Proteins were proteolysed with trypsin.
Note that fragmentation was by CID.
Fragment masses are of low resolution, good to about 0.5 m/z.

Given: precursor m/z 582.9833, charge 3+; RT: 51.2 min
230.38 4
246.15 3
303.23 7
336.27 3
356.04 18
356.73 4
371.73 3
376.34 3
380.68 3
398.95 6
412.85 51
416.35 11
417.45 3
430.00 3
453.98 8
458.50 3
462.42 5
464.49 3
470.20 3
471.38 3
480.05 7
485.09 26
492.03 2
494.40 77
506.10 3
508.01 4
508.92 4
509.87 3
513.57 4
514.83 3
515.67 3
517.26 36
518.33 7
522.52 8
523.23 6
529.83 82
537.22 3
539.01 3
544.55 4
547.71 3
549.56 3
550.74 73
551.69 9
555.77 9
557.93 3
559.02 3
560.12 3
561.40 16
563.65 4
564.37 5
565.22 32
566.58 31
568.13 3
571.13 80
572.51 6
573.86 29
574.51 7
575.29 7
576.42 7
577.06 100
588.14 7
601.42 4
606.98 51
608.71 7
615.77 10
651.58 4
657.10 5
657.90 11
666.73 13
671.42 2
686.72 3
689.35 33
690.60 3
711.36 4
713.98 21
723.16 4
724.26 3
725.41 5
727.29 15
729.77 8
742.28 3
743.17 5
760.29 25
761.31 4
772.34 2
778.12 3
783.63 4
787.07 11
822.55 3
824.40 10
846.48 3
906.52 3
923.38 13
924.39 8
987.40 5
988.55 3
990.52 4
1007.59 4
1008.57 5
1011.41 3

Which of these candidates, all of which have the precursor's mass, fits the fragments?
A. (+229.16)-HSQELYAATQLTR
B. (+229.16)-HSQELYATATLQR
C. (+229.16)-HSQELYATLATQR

Option B, (+229.16)-HSQELYATATLQR.

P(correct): 99%
Peak assignments: y2 303.23 | y3 416.35 | y4 517.26 | y6 689.35 | y7 760.29 | y7 2+ 380.68 | y8 923.38 | b4 711.36 | b4 2+ 356.04 | b5 824.40 | b5 2+ 412.85 | b6 987.40 | b6 2+ 494.40 | b7 2+ 529.83 | b9 2+ 615.77 | b10 2+ 666.73 | b12 2+ 787.07 | b3-NH3 565.22 | b9-H2O 2+ 606.98 | b11-H2O 2+ 713.98 | p-H2O 3+ 577.06 | y3 13C 417.45 | y4 13C 518.33 | y7 13C 761.31 | y8 13C 924.39 | b6 13C 988.55